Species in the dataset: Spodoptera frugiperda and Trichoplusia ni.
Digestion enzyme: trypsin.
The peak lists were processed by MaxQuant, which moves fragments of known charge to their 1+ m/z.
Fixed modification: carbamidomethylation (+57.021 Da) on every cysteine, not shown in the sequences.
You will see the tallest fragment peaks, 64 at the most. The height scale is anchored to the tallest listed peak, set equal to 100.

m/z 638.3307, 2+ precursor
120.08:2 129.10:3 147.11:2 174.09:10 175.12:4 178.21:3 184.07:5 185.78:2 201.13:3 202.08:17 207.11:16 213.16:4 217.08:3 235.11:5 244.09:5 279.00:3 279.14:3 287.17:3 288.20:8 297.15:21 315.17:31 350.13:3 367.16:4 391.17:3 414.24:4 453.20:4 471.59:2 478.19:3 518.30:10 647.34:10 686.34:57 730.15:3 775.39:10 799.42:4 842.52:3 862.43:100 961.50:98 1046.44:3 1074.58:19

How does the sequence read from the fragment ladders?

The precursor has m/z 638.3307 and charge 2+, which gives a neutral mass of 1274.647 Da.

y ladder, starting at 19.018 for water plus a proton, read from the C-terminus:
y1 175.12: +156.10 = R
y2 288.20: +113.08 = L/I
y4 518.30: +230.10 = maybe E + T, or M + V; order not shown
y5 647.34: +129.04 = E
y6 775.39: +128.05 = Q
y7 862.43: +87.04 = S
y8 961.50: +99.07 = V
y9 1074.58: +113.08 = L/I
How far from the last y ion to MH+? 201.07 = maybe N + S; order not shown

b ladder, starting at 1.007 for a proton, read from the N-terminus:
b2 202.08: +201.07 = maybe N + S; order not shown
b3 315.17: +113.09 = L/I
b4 414.24: +99.07 = V

These steps get as far as <gap 201.07>LVSQE<gap 230.10>LR, leaving the gaps open. Any L could be I.

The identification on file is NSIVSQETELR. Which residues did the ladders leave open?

The gap of 201.07 is NS, calculated 201.075.
The gap of 230.10 is TE, calculated 230.090.
Calculated mass 1274.647 Da; observed 1274.647 Da.

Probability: 99%
Peak assignments:
175.12 y1
288.20 y2
518.30 y4
647.34 y5
775.39 y6
862.43 y7
961.50 y8
1074.58 y9
202.08 b2
315.17 b3
414.24 b4
184.07 b2-18
297.15 b3-18
174.09 a2
287.17 a3
201.13 int. SI
213.16 int. IV